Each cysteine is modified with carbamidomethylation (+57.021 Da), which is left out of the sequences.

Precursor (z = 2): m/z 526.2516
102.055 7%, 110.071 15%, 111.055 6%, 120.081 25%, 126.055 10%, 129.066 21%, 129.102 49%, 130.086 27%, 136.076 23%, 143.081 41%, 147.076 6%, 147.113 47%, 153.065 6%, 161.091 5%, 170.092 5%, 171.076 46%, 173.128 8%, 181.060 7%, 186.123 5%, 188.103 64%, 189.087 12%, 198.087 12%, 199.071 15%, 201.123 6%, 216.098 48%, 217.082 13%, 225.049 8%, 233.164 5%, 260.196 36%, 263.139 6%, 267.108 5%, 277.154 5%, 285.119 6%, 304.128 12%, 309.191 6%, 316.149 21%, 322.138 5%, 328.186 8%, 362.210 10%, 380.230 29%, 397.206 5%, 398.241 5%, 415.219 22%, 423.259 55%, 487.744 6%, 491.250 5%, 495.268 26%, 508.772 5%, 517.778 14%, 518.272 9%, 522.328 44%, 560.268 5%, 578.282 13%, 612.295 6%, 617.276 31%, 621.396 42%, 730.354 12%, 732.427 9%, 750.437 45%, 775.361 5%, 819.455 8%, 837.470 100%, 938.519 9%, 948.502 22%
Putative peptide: SSFLPEDEK
Certainty: 70%
Lower-ranked matches: TDEEPGYIK, probability 5%
Peaks accounted for, assuming the first: imm(E) at 102.055 | imm(F) at 120.081 | y1-18 at 129.102 | y1-17 at 130.086 | a2 at 147.076 | y1 at 147.113 | b3-18 at 304.128 | b3 at 322.138 | y5 at 617.276 | y6 at 730.354
Another precursor seems to contribute: NTSEVVYLK (2+), giving b2 at 216.098 | y2 at 260.196 | y3 at 423.259 | y4 at 522.328 | y5 at 621.396 | y6 at 750.437 | y7 at 837.470 | y8 at 938.519

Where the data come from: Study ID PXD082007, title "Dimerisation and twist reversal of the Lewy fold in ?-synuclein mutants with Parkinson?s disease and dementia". Organism of origin: Homo sapiens. Peptides were produced with trypsin as the protease. For these spectra the fragmentation method was HCD.